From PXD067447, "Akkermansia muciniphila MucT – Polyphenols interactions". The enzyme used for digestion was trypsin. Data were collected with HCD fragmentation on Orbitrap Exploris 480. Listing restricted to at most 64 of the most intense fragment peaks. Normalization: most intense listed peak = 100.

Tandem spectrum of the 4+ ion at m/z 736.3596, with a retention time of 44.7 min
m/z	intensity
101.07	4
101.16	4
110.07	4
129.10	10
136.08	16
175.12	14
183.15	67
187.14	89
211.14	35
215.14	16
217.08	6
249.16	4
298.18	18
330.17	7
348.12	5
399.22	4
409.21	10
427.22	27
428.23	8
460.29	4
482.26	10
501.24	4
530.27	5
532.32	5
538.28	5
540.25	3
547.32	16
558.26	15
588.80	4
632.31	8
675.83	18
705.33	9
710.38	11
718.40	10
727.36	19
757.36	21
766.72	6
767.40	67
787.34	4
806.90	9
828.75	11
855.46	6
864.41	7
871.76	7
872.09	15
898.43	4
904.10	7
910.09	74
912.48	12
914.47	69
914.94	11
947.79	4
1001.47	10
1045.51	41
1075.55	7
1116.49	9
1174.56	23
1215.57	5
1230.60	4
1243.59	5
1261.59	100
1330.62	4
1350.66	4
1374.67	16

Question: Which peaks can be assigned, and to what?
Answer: a2 187.14; y22^3 910.09; y12^2 757.36; y11^2 675.83; imm. Y 136.08; b2 215.14; y21^3 iso1 872.09; y1 175.12; y7 912.48; y20^3 828.75; y15^2 914.94; y5 718.40; b8 1001.47; y13^2 806.90; y6^2 428.23; y10^2 632.31; b3 330.17; y21^3 871.76; y14^2 864.41; y8 1075.55; y19^3 766.72; y6 855.46; y4 532.32; y8^2 538.28; imm. Q 101.07; b11 1330.62; y11 1350.66; b8^2 501.24; y9^2 588.80; imm. H 110.07; y23^3 947.79

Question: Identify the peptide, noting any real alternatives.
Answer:
1) TIDEWAREITDVYSSTYGHWTQKR [firm, 99%]

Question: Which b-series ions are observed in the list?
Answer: b2, b3, b8 and b11.